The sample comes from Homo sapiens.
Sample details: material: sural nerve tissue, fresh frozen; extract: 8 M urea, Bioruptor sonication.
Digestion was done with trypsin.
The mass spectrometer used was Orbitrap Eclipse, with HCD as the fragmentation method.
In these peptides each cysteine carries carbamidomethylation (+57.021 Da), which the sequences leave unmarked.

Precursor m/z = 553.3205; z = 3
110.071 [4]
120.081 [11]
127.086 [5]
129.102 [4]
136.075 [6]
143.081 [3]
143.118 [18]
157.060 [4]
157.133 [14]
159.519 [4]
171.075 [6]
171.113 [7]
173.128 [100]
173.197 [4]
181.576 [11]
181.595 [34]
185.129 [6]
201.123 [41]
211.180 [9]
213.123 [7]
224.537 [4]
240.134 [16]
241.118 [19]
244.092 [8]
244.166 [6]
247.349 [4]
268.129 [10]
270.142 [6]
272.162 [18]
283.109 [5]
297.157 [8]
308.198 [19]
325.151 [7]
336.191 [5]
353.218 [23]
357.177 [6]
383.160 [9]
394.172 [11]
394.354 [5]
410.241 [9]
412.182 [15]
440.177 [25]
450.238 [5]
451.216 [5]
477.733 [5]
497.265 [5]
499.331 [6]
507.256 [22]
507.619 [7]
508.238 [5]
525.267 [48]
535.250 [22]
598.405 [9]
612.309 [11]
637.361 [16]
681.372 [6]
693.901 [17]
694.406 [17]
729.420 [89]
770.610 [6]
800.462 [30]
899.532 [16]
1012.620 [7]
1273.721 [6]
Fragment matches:
y2: 244.17
y4: 499.33
y5: 598.41
y7: 800.46
y8: 899.53
y9: 1012.62
y12: 1273.72
y12^2: 637.36
y13^2: 693.90
y14^2: 729.42
b2: 201.12
b3: 272.16
y1-H2O: 129.10
a2: 173.13
int(LA-CO): 157.13
int(LA): 185.13
y13^2 M+1: 694.41
Suggested sequence: SLAISSSLVSDVVRPK
Confidence: 99%
Modified residues: none; Formula: C72H128N20O24; Theoretical neutral mass: 1656.9410 Da; Error: -0.8 ppm; Intensity explained: 45%; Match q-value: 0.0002; From protein: Muscular LMNA-interacting protein (MLIP, Q5VWP3); Observed mass: 1656.940 Da; Stretches of unproven order: S1-L2, S10-D11, V13-R14, P15-K16